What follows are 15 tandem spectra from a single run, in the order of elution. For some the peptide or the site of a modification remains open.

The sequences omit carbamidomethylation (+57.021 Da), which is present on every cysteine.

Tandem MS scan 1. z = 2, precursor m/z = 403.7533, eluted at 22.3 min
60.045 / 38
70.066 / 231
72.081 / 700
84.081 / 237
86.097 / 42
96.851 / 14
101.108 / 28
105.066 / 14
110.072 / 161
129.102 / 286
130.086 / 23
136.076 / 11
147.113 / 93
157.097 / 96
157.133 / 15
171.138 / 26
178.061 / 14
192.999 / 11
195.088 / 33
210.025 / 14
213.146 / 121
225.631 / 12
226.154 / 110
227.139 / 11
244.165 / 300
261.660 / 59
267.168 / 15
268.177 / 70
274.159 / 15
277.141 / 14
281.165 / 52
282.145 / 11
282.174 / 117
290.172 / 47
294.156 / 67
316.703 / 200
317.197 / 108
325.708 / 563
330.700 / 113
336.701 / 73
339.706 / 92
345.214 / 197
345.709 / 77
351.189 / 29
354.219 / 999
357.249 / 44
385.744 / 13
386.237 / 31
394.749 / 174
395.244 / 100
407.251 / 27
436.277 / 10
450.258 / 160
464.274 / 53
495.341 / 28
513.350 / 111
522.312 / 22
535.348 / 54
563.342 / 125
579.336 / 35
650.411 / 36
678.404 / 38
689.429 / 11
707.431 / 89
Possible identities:
1. VGHRLPK (prob. 0.99)
Mods: none
Explained peaks:
ion	m/z
y1	147.113
y2	244.165
y3	357.249
y4	513.350
y5	650.411
y5 2+	325.708
y6	707.431
y6 2+	354.219
b2	157.097
b3	294.156
b4	450.258
b4 2+	225.631
b5	563.342
b5 2+	282.174
b6 2+	330.700
y1-NH3	130.086
y2-H2O	226.154
y2-NH3	227.139
y4-H2O	495.341
y5-NH3 2+	317.197
y6-NH3 2+	345.709
a2	129.102
a5	535.348
prec-H2O 2+	394.749
prec-NH3 2+	395.244
internal-GH	195.088
internal-GHR	351.189
internal-HRL	407.251
internal-GHRL	464.274
imm. P	70.066
imm. V	72.081
imm. K-NH3	84.081
imm. L/I	86.097
imm. K	101.108
imm. H	110.072

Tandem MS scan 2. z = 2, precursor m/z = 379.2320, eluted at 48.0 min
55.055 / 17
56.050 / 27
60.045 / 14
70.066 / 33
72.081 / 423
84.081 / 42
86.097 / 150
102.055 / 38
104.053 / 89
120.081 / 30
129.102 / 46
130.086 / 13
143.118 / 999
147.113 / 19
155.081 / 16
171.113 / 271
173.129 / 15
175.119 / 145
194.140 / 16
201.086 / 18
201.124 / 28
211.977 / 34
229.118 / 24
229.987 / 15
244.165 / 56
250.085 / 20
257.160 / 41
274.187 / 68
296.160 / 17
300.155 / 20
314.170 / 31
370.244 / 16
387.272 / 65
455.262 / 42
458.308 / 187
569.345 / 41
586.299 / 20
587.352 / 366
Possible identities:
1. AVEALVR (prob. 0.85)
Mods: none
Explained peaks:
ion	m/z
y1	175.119
y2	274.187
y3	387.272
y4	458.308
y5	587.352
b2	171.113
b3	300.155
y2-NH3	257.160
y3-NH3	370.244
y5-H2O	569.345
a2	143.118
internal-EA	201.086
internal-VE-CO	201.124
internal-VE	229.118
internal-EAL-H2O	296.160
internal-EAL	314.170
imm. V	72.081
imm. L/I	86.097
imm. E	102.055

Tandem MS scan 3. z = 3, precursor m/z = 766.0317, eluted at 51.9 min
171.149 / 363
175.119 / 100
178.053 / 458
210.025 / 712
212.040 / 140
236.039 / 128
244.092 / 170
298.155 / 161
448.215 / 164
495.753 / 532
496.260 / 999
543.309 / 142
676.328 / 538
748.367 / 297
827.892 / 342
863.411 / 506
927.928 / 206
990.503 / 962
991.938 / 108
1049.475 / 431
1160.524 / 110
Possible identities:
1. VVDQEAGSTPSTLRDEDHPSR (prob. 0.90)
Mods: none
Explained peaks:
ion	m/z
y1	175.119
y4	496.260
y15 2+	827.892
y16 2+	863.411
y17 2+	927.928
y19 2+	1049.475
a2	171.149

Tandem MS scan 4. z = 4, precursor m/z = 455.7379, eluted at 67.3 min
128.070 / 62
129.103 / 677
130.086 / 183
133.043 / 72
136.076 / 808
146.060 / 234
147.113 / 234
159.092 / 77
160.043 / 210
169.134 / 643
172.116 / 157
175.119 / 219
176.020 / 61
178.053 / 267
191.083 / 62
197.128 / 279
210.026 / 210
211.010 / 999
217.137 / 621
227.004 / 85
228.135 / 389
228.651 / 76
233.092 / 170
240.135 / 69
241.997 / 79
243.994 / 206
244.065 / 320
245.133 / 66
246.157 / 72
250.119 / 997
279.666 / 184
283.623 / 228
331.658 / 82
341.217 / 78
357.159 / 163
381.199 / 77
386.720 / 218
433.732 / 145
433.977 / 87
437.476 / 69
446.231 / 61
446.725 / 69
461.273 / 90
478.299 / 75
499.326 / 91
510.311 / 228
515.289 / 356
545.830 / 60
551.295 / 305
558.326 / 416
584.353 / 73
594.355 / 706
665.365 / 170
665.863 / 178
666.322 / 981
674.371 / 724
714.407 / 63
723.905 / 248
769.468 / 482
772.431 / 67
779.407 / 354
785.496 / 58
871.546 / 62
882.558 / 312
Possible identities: none found

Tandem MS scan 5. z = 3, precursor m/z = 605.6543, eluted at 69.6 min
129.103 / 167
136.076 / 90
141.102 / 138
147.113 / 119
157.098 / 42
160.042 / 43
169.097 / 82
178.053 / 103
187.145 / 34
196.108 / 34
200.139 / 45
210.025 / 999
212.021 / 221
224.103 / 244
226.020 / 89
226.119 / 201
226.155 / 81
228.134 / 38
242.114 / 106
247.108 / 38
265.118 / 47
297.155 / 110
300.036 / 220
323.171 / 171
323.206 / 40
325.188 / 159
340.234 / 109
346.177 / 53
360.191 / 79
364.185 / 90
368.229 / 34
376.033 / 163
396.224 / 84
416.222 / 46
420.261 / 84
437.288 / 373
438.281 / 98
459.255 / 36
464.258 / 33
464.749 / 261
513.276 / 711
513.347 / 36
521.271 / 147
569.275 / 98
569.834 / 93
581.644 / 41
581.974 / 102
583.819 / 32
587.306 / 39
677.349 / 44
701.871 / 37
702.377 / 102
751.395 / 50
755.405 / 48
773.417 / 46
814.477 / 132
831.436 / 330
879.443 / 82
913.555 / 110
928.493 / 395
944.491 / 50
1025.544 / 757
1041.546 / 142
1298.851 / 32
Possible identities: no reliable match
Some peaks fit a peptide that may have been co-isolated: APQVYTIPPPKEQM[+15.9949]AK [z=3] - y1 147.113, b2 169.097, b3 297.155, b4 396.224, b7 773.417, y8 944.491, y9 1041.546

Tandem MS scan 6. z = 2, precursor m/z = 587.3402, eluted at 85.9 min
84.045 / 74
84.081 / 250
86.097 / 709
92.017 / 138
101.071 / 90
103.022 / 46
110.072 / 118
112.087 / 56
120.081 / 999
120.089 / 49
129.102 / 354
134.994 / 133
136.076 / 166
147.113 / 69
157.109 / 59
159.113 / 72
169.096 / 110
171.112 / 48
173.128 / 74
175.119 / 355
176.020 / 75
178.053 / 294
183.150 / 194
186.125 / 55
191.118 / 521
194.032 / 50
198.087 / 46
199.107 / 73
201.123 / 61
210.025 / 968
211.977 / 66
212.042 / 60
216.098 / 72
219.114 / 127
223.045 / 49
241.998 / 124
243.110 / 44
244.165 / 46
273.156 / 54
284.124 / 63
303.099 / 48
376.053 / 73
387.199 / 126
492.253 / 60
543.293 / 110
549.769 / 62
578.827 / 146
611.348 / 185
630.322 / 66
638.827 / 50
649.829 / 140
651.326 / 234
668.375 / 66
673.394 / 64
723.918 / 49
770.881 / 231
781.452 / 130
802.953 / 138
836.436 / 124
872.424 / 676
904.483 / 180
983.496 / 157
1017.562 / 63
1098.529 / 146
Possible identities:
1. RIPTAELFAR (prob. 0.75)
Explained peaks:
ion	m/z
y1	175.119
y8	904.483
y9	1017.562
b6	668.375
b7	781.452
y1-H2O	157.109
prec-NH3 2+	578.827
imm. E-H2O	84.045
imm. L/I	86.097
imm. R-NH3	112.087
imm. F	120.081

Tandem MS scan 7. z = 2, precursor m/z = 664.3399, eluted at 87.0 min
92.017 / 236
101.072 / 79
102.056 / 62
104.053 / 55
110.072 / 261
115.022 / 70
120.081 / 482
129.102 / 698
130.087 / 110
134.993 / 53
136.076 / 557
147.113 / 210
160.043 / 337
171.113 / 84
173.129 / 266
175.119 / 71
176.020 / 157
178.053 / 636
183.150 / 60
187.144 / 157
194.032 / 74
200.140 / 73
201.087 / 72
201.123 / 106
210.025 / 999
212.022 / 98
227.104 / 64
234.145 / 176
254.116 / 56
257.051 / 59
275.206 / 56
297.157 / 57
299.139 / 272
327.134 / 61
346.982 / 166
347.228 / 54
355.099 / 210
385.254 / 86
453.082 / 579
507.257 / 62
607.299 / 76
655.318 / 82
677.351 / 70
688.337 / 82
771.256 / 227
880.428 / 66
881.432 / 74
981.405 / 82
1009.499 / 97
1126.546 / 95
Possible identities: no peptide assigned

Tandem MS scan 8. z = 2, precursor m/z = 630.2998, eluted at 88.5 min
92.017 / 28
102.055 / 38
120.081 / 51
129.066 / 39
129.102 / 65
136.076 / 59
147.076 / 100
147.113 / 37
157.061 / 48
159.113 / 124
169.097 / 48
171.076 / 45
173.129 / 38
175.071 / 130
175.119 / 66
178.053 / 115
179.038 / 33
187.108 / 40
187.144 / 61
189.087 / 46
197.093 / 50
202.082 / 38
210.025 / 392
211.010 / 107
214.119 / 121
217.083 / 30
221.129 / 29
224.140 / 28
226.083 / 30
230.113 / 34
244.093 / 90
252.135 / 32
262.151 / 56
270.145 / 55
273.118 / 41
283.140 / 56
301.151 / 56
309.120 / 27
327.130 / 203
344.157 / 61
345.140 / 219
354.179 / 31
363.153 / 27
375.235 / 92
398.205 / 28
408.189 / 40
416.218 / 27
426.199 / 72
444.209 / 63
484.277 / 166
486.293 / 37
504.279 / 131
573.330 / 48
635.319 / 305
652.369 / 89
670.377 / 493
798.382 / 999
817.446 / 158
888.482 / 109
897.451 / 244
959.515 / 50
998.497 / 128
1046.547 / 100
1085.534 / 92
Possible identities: no peptide assigned

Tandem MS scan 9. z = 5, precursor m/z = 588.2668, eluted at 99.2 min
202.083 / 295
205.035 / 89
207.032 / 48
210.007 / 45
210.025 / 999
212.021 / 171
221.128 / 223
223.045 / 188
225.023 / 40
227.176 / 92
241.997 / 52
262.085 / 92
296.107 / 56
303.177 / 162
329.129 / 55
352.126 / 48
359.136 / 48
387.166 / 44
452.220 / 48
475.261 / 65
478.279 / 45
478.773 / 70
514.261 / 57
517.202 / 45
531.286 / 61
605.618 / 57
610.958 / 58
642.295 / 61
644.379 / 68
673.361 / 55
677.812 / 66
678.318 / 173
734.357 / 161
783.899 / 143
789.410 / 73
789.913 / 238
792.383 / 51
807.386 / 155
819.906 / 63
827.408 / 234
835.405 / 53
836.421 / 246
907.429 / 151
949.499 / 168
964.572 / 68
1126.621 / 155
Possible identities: unknown

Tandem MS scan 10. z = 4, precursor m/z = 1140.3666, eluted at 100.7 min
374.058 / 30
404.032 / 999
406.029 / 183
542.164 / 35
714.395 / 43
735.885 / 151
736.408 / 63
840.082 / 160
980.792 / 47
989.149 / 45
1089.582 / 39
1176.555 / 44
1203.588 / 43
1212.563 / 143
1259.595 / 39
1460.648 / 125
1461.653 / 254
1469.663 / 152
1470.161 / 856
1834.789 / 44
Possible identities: no confident match

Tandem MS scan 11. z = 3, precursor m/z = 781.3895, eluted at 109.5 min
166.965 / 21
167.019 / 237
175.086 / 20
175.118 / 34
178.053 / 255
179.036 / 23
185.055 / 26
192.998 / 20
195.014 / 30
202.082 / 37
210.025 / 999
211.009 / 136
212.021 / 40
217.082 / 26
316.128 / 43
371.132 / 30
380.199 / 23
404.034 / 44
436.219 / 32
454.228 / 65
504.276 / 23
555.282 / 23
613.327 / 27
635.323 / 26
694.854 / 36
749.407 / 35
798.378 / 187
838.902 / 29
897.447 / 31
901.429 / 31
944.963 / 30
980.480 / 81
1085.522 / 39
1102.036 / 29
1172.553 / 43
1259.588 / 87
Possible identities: no reliable match

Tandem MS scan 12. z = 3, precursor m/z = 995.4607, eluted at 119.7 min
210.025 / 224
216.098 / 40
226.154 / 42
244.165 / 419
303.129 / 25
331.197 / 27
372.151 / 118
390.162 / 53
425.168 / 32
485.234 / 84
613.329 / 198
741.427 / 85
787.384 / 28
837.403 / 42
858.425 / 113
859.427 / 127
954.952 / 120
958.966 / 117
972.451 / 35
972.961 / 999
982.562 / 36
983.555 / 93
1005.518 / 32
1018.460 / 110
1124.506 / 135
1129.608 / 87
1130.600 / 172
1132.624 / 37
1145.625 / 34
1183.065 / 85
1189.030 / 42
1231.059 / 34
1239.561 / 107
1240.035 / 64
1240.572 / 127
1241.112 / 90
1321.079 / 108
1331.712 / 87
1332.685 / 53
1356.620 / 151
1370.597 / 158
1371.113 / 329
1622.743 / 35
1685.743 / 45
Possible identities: no reliable match

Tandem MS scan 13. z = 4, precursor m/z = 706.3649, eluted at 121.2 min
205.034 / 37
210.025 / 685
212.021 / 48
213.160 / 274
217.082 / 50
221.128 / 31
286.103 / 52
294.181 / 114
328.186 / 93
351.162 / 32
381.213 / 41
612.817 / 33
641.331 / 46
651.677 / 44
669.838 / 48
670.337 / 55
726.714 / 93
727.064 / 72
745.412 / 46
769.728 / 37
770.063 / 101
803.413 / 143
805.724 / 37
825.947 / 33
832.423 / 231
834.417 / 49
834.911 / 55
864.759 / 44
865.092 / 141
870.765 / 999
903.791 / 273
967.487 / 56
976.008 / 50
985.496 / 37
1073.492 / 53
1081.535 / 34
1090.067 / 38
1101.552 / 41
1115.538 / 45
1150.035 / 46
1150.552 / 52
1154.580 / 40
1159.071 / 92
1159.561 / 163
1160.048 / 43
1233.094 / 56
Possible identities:
1. IVDSTENLGEVLRGDRIENAPYSFK (prob. 0.98)
Mods: none
Explained peaks:
ion	m/z
y2	294.181
y3	381.213
y5	641.331
y10 2+	612.817
y11 2+	670.337
y17 2+	976.008
y19 3+	726.714
y20 3+	769.728
y21 3+	803.413
y22 3+	832.423
y23 3+	870.765
y24 3+	903.791
b2	213.160
b3	328.186
y17-NH3 2+	967.487

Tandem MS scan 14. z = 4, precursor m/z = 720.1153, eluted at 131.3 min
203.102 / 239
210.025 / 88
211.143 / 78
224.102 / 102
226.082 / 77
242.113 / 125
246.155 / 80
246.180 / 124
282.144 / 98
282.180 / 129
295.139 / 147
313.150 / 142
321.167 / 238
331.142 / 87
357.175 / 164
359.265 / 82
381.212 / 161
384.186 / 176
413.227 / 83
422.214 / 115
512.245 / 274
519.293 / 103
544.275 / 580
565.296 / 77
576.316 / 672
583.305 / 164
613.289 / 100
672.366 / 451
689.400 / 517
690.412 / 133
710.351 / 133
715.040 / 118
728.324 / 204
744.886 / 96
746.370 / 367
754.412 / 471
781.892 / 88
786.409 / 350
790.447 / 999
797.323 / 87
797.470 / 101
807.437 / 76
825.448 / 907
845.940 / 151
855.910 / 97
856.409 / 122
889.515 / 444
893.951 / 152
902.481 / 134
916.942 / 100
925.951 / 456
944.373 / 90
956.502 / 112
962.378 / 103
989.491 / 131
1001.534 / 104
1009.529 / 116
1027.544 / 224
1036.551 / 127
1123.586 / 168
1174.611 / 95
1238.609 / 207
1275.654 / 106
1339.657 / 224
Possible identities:
1. TTPPSVYPLAPGSAAQTNSM[+15.9949]VTLGCLVK isolated at M+1 (prob. 0.90)
Mods: oxidation on M20
Explained peaks:
ion	m/z
y2	246.180
y3	359.265
y4	519.293
y5	576.316
y6	689.400
y7	790.447
y8	889.515
y9	1036.551
y10	1123.586
b2	203.102
b6	583.305
b7	746.370
b9	956.502
b10	1027.544
y6-NH3	672.366
y18-NH3 2+	916.942
b3-H2O	282.144
b6-H2O	565.296
b10-H2O	1009.529
internal-PGS-H2O	224.102
internal-PGS	242.113
internal-PLA	282.180
internal-APGS	313.150
internal-LGC	331.142
internal-PPSV	381.212
internal-PGSAA	384.186
internal-PGSAAQ	512.245
internal-PPSVY	544.275

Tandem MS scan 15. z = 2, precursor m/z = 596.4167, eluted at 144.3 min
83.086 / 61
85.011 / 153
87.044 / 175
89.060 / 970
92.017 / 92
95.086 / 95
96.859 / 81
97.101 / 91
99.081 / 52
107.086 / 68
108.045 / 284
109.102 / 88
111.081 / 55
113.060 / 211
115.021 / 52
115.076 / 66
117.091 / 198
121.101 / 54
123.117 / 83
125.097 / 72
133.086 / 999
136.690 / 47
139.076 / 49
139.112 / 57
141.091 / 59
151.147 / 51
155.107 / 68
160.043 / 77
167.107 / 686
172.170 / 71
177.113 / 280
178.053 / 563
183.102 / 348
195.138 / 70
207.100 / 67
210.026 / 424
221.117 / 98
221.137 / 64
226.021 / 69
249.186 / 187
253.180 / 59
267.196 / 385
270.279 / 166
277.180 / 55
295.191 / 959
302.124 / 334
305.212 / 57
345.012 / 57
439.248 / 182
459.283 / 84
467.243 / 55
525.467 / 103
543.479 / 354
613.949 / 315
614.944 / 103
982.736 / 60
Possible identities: unassigned

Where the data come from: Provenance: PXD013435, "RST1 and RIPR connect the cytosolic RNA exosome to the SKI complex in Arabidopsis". This sample is of Arabidopsis thaliana origin. Flower buds lysed in Tris/NaCl/Triton buffer; anti-GFP (or anti-HA control) magnetic microbead IP on MACS columns; on-bead elution, trypsin digestion; nanoLC-MS/MS on EASY-nLC 1000 with Q Exactive Plus. The sample: strain: Col-0; material: flower buds. Protein digestion was performed with trypsin.